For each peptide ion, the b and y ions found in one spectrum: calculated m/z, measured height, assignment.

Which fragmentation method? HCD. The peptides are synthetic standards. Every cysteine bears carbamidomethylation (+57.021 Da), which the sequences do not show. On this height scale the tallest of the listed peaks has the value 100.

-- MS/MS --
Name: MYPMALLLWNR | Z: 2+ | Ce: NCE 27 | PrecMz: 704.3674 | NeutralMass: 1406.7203
#peak_mz,intensity,Ion
175.119,1,y1
289.162,4,y2
295.111,11,b2
392.164,2,b3
475.241,15,y3
508.789,1,y8(2+)
523.204,1,b4
557.315,100,y9(2+)
588.325,19,y4
594.241,2,b5
638.847,5,y10(2+)
701.409,19,y5
707.326,3,b6
814.493,14,y6
820.410,2,b7
885.531,24,y7
933.494,1,b8
1016.571,8,y8
1113.624,40,y9
1276.687,1,y10

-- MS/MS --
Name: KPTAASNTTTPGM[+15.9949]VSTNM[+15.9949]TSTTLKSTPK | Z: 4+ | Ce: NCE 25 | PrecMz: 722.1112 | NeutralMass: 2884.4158
#peak_mz,intensity,Ion
226.155,4,b2
244.166,8,y2
386.203,2,b8(2+)
398.240,2,b4
432.245,2,y4
442.231,2,y12(3+)
556.309,3,b6
560.340,3,y5
605.821,2,y11(2+)
638.317,100,y18(3+)
662.842,2,y12(2+)
670.352,9,b7
671.999,11,y19(3+)
673.424,2,y6
687.340,2,b14(2+)
713.366,22,y13(2+)
756.882,22,y14(2+)
771.400,9,b8
774.472,2,y7
806.417,20,y15(2+)
872.447,11,b9
875.520,2,y8
879.934,4,y16(2+)
908.445,10,y17(2+)
956.971,90,y18(2+)
962.552,3,y9
973.495,39,b10
1007.495,11,y19(2+)
1058.019,2,y20(2+)

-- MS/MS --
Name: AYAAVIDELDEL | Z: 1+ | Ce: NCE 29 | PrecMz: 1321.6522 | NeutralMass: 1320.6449
#peak_mz,intensity,Ion
235.108,9,b2
306.145,38,b3
376.171,3,y3
377.182,79,b4
476.250,100,b5
489.255,3,y4
589.334,30,b6
618.298,3,y5
704.361,14,b7
733.325,2,y6
833.404,30,b8
846.409,6,y7
945.478,1,y8
946.488,9,b9
1016.515,1,y9
1061.515,7,b10
1190.558,3,b11

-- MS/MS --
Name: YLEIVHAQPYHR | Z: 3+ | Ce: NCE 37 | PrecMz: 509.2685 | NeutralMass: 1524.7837
#peak_mz,intensity,Ion
175.119,43,y1
277.155,16,b2
286.651,3,y4(2+)
312.178,10,y2
378.208,3,b6(2+)
406.197,3,b3
454.728,57,y7(2+)
475.241,6,y3
504.262,18,y8(2+)
560.804,6,y9(2+)
572.294,84,y4
607.814,3,b10(2+)
625.325,18,y10(2+)
681.867,7,y11(2+)
700.353,37,y5
771.390,100,y6
908.449,58,y7
1007.517,17,y8
1120.601,4,y9

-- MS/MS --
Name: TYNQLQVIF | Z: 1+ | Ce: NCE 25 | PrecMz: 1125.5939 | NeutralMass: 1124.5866
#peak_mz,intensity,Ion
506.297,17,y4
507.220,31,b4
620.304,52,b5
748.362,49,b6
847.431,100,b7
960.515,38,b8

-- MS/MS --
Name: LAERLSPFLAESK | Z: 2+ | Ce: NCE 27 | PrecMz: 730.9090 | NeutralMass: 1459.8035
#peak_mz,intensity,Ion
147.113,22,y1
185.128,5,b2
234.145,100,y2
314.171,3,b3
363.187,24,y3
384.224,2,b7(2+)
434.225,32,y4
457.758,9,b8(2+)
470.272,8,b4
514.300,27,b9(2+)
547.309,13,y5
549.819,23,b10(2+)
574.327,17,y10(2+)
583.356,4,b5
614.340,10,b11(2+)
638.848,3,y11(2+)
657.856,5,b12(2+)
670.388,20,b6
674.367,5,y12(2+)
791.430,19,y7
878.462,8,y8
914.509,29,b8
991.546,6,y9
1027.594,40,b9
1098.631,33,b10
1227.673,78,b11
1314.705,23,b12

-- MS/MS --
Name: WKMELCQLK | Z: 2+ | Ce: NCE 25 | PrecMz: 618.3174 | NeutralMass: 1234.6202
#peak_mz,intensity,Ion
147.113,5,y1
260.197,3,y2
288.136,2,b4(2+)
315.182,23,b2
388.255,2,y3
424.693,1,b6(2+)
446.222,9,b3
488.723,1,b7(2+)
525.278,27,y8(2+)
545.265,1,b8(2+)
548.286,9,y4
575.265,3,b4
661.370,11,y5
688.349,2,b5
790.413,19,y6
848.379,1,b6
921.453,100,y7
976.438,2,b7
1049.548,6,y8
1089.522,5,b8

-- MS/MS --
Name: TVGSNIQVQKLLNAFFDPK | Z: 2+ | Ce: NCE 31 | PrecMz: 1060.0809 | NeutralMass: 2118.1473
#peak_mz,intensity,Ion
147.113,6,y1
201.123,3,b2
244.166,100,y2
258.145,2,b3
345.177,1,b4
359.193,5,y3
459.220,3,b5
506.261,5,y4
572.304,7,b6
653.329,4,y5
700.362,4,b7
724.366,3,y6
733.920,1,b14(2+)
774.433,1,y13(2+)
799.431,4,b8
830.975,1,y14(2+)
838.409,6,y7
887.996,1,y15(2+)
927.489,2,b9
931.512,1,y16(2+)
938.502,1,b17(2+)
951.493,7,y8
960.023,4,y17(2+)
1055.584,2,b10
1064.578,6,y9
1168.668,5,b11
1192.672,5,y10
1281.753,2,b12
1320.731,5,y11
1395.795,1,b13
1419.799,4,y12
1466.833,1,b14
1547.858,3,y13
1613.901,1,b15
1875.996,4,b17

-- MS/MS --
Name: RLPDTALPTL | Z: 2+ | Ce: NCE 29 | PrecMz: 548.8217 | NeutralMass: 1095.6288
#peak_mz,intensity,Ion
132.102,2,y1
233.150,6,y2
270.192,1,b2
292.164,1,b5(2+)
327.682,1,b6(2+)
330.202,53,y3
384.224,2,b7(2+)
432.751,1,b8(2+)
443.286,3,y4
482.272,3,b4
483.274,2,b9(2+)
583.320,2,b5
654.357,19,b6
767.441,100,b7
827.451,1,y8
965.541,4,b9

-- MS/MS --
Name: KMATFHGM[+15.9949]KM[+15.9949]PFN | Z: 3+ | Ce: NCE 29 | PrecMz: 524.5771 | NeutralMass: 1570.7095
#peak_mz,intensity,Ion
133.061,79,y1
280.129,6,y2
358.681,23,b6(2+)
377.182,36,y3
428.688,6,y7(2+)
497.218,8,y8(2+)
579.296,21,b5
598.275,16,b10(2+)
621.276,11,y10(2+)
652.312,10,y5
656.794,91,y11(2+)
716.355,7,b6
720.335,16,b12(2+)
722.315,100,y12(2+)
856.369,16,y7

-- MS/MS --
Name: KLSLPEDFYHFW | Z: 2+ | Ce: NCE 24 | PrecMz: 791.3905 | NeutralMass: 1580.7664
#peak_mz,intensity,Ion
205.097,7,y1
242.186,13,b2
329.218,5,b3
352.166,31,y2
442.302,41,b4
489.224,17,y3
539.355,1,b5
547.282,1,b9(2+)
570.743,3,y8(2+)
615.811,81,b10(2+)
627.285,1,y9(2+)
652.288,4,y4
668.398,2,b6
689.346,100,b11(2+)
727.343,2,y11(2+)
783.425,17,b7
799.356,13,y5
914.383,3,y6
930.493,5,b8
1043.426,2,y7
1093.556,15,b9
1140.479,54,y8
1230.615,19,b10
1253.563,4,y9
1340.595,13,y10
1453.679,4,y11

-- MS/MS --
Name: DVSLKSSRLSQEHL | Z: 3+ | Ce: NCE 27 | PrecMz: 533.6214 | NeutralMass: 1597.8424
#peak_mz,intensity,Ion
132.102,6,y1
215.103,20,b2
269.161,8,y2
302.135,9,b3
398.203,2,y3
437.243,1,b8(2+)
485.259,2,y8(2+)
493.785,1,b9(2+)
528.775,22,y9(2+)
592.823,38,y10(2+)
601.330,2,b11(2+)
649.365,19,y11(2+)
665.852,19,b12(2+)
692.881,100,y12(2+)
726.378,2,y6
734.381,14,b13(2+)